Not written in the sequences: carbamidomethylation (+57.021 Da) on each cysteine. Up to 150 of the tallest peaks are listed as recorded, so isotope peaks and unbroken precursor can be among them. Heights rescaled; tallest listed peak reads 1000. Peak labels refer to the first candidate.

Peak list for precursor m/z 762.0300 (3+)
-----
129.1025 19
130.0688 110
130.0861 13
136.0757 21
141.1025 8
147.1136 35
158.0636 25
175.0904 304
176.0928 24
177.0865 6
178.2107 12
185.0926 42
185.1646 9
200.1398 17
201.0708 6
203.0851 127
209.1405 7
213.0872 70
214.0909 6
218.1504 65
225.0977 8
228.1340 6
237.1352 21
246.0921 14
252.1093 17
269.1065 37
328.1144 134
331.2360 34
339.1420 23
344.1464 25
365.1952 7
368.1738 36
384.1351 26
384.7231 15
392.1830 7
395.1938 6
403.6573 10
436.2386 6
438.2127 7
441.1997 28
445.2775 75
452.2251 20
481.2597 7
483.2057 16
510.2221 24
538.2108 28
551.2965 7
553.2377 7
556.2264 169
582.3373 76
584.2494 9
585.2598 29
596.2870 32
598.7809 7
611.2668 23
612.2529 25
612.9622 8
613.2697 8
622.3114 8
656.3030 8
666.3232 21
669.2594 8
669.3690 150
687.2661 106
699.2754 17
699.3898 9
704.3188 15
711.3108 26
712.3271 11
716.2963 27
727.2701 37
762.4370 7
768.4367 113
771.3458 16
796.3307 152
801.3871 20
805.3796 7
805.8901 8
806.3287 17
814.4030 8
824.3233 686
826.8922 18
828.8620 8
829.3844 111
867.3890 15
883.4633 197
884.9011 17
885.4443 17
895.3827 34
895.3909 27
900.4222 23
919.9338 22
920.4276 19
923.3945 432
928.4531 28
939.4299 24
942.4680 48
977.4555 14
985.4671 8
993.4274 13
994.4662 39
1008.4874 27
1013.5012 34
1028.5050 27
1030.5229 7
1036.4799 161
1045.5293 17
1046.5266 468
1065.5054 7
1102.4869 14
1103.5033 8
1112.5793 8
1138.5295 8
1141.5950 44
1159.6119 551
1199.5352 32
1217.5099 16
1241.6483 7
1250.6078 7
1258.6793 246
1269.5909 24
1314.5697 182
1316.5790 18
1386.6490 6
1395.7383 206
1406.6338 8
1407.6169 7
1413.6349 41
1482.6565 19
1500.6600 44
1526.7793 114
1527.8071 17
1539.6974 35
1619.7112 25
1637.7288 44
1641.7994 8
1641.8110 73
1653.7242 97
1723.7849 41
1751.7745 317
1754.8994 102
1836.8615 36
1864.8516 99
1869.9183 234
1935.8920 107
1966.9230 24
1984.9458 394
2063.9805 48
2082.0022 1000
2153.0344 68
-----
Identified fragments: y(1) at 147.1136, y(2) at 218.1504, y(3) at 331.2360, y(4) at 445.2775, y(5) at 582.3373, y(6) at 669.3690, y(7) at 768.4367, y(7)(2+) at 384.7231, y(8) at 883.4633, y(9) at 1046.5266, y(10) at 1159.6119, y(11) at 1258.6793, y(12) at 1395.7383, y(13) at 1526.7793, y(14) at 1641.8110, y(15) at 1754.8994, y(16) at 1869.9183, y(17) at 1984.9458, y(18) at 2082.0022, y(19) at 2153.0344, b(2) at 203.0851, y(1)-18 at 129.1025, y(1)-17 at 130.0861, y(2)-18 at 200.1398, y(10)-18 at 1141.5950, y(11)-17 at 1241.6483, y(17)-18 at 1966.9230, y(18)-18 at 2063.9805, a(2) at 175.0904, PD-28 internal at 185.0926, HV-28 internal at 209.1405, PD internal at 213.0872, SH internal at 225.0977, NI internal at 228.1340, HV internal at 237.1352, HN internal at 252.1093, MH internal at 269.1065, PDD internal at 328.1144, SHN internal at 339.1420, DDL internal at 344.1464, HNI internal at 365.1952, MHV internal at 368.1738, DMH internal at 384.1351, IYD internal at 392.1830, VSHN internal at 438.2127, PDDL internal at 441.1997, SHNI internal at 452.2251, MHVI internal at 481.2597, DMHV internal at 483.2057, PDDLD internal at 556.2264, PDDLDM internal at 687.2661, immonium Y at 136.0757, a(2) isotope at 176.0928, PD internal isotope at 214.0909
Peptide candidates:
1. MAPDDLDMHVIYDVSHNIAK - 0.99
Molecular formula: C99H154N26O32S2 | Calculated monoisotopic mass: 2283.0664 Da | Error: +0.8 ppm | Backbone bonds with an ion: 19 of 19 | Neutral mass: 2283.068 Da

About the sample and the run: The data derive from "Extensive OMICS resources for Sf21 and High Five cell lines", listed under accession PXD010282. The study covers Spodoptera frugiperda and Trichoplusia ni. Sample conditions: strain: High Five; material: cells; extract: tryptic peptides, high pH reversed-phase prefractionated; method: MaxQuant Andromeda peak list, HCD FTMS. The digestion used trypsin. Fragment m/z values are singly charged equivalents where a charge could be assigned, and as recorded otherwise.